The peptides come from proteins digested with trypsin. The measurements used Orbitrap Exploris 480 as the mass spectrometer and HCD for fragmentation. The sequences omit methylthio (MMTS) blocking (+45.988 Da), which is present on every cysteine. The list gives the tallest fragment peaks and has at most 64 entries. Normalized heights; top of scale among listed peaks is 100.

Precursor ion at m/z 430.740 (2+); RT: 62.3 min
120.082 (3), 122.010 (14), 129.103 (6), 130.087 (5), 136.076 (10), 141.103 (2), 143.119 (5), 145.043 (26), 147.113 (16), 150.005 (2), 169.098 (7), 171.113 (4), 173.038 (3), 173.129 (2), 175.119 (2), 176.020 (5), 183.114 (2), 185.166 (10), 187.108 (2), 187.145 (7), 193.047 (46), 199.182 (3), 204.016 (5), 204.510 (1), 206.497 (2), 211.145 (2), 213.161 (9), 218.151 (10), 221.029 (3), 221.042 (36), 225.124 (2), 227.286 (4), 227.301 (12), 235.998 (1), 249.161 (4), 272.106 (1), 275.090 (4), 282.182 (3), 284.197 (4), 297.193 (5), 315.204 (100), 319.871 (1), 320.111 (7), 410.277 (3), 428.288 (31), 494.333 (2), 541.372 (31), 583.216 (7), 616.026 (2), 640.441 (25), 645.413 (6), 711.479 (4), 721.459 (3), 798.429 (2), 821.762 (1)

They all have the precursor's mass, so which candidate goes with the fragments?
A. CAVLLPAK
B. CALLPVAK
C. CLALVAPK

CAVLLPAK, choice A. Count the b and y ions that match: 9 for A, 5 for B and 3 for C.

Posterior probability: 99%
Annotated peaks: y1 147.113, y2 218.151, y3 315.204, y4 428.288, y5 541.372, y6 640.441, y7 711.479, b2 221.042, b3 320.111, y1-H2O 129.103, y1-NH3 130.087, y3-H2O 297.193, y4-H2O 410.277, a1 122.010, a2 193.047, internal PA-CO 141.103, internal AV-CO 143.119, internal PA 169.098, internal AV 171.113, internal VL-CO 185.166, internal LP 211.145, internal VL 213.161, internal LPA 282.182, internal AVL 284.197